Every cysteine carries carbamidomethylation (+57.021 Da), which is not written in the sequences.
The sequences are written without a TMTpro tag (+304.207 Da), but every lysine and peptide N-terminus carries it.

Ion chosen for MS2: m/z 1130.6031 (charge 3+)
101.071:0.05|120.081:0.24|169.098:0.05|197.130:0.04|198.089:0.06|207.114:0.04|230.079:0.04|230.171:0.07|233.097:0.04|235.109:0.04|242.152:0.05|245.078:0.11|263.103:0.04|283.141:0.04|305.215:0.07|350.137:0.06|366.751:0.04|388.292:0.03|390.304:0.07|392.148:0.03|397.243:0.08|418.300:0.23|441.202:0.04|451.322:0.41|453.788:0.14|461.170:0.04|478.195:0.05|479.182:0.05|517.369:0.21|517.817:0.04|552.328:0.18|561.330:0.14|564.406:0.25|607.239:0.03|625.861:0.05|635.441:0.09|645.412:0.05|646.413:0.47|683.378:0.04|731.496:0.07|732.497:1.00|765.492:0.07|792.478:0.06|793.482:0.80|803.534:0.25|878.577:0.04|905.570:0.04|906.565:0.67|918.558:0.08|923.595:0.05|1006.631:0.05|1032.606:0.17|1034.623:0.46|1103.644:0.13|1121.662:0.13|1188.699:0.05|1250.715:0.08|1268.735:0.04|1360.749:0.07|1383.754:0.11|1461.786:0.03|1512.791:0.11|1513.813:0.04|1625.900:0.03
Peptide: IVEFLQSFDEITAMTGDGVNDAPALK
P(correct): 99%
Theoretical neutral mass: 3388.7722 Da | Precursor error: +4.5 ppm | Matched intensity: 82% | Bonds covered: 20 of 25 | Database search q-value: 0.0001 | Taxon: Mus musculus | Order not shown by the fragments: I11-M14, G16-D17, G18-V19
Fragment matches: y1 451.322 | y2 564.406 | y3 635.441 | y4 732.497 | y4^2 366.751 | y5 803.534 | y6 918.558 | y7 1032.606 | y9 1188.699 | y11 1360.749 | y12 1461.786 | b1 418.300 | b2 517.369 | b3 646.413 | b4 793.482 | b5 906.565 | b6 1034.623 | b7 1121.662 | b8 1268.735 | b9 1383.754 | b10 1512.791 | b7-H2O 1103.644 | b8-H2O 1250.715 | a1 390.304 | a6 1006.631 | int AP 169.098 | int SF-CO 207.114 | int ND 230.079 | int MT 233.097 | int SF 235.109 | int LQ 242.152 | int DE 245.078 | int FD 263.103 | int SFD 350.137 | int FDE 392.148 | int QSFD 478.195 | int SFDE 479.182 | imm. Q 101.071 | imm. F 120.081 | intact tag 305.215

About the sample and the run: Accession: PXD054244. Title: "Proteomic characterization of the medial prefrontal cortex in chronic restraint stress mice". Sample species: Mus musculus. The proteins were cleaved with trypsin. Recorded on Orbitrap Fusion Lumos.